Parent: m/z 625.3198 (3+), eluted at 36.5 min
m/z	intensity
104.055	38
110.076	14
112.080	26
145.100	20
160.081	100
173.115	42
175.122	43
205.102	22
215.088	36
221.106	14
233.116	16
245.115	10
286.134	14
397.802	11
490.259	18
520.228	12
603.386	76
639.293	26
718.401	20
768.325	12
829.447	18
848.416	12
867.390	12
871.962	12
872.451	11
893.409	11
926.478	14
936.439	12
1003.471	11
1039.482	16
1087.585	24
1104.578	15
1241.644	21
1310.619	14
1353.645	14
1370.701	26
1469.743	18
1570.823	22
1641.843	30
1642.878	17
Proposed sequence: MTATVEHTREDLTTIR
Probability: 0.99
Modifications: none | Calculated mass: 1872.9364 Da | Precursor mass error: +0.6 ppm | Intensity explained: 45% | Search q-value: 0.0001 | Source protein: Ribosome-recycling factor (frr, Q8NP03) | Protein positions: 13-28 | Species: Corynebacterium glutamicum | Precursor neutral mass: 1872.938 Da
Interpreted peaks: Imm-M at 104.06 | y1 at 175.12 | a2 at 205.10 | b2-H2O at 215.09 | y5 at 603.39 | y6 at 718.40 | y7-H2O at 829.45 | y15(2+) at 871.96 | y9-NH3 at 1087.59 | y10 at 1241.64 | y11 at 1370.70 | y12 at 1469.74 | y13 at 1570.82 | y14 at 1641.84

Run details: Sample organism: Corynebacterium glutamicum ATCC 13032. Sample details: strain: ATCC 13032; genotype: wild type; material: cells; medium: glucose minimal medium; time: late exponential phase; treatment: regular iron; dose: 36 µM iron. The sample was digested using trypsin. Measurements were performed with TripleTOF 6600 as the instrument.